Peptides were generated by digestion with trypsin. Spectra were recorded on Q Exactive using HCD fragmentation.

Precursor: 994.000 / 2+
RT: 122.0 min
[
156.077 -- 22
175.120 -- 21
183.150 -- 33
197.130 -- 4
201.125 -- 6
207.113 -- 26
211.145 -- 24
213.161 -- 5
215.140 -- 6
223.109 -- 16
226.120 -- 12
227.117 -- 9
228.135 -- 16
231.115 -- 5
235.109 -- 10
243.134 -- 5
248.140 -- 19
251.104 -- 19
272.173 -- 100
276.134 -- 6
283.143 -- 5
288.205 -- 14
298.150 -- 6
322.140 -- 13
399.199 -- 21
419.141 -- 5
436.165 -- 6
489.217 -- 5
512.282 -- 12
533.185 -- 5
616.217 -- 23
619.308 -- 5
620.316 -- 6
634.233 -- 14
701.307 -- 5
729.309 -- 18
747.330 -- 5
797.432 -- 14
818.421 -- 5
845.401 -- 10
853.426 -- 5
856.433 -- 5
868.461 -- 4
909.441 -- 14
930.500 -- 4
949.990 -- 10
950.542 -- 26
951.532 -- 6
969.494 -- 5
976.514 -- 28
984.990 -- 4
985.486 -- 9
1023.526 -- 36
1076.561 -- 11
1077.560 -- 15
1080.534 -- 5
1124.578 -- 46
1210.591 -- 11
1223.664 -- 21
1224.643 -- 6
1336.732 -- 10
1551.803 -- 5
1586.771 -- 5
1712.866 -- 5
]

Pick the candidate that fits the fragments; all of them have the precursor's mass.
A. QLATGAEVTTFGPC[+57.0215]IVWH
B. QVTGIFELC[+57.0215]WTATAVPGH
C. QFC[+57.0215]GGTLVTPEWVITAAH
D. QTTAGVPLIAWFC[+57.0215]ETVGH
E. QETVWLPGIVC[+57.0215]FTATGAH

Answer: C (QFC[+57.0215]GGTLVTPEWVITAAH). Tally of matched b and y ions: 1 for A, 2 for B, 13 for C, 1 for D and 2 for E.

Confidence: 99%
Annotation:
156.077: y_1
227.117: y_2
248.140: a_2
276.134: b_2
298.150: y_3
399.199: y_4
419.141: b_3-NH3
436.165: b_3
512.282: y_5
533.185: b_5-NH3
634.233: b_6-NH3
797.432: y_7
845.401: b_8-H2O
856.433: y_16++
984.990: prec-H2O++
985.486: prec-NH3++
1023.526: y_9
1124.578: y_10
1336.732: y_12
1551.803: y_15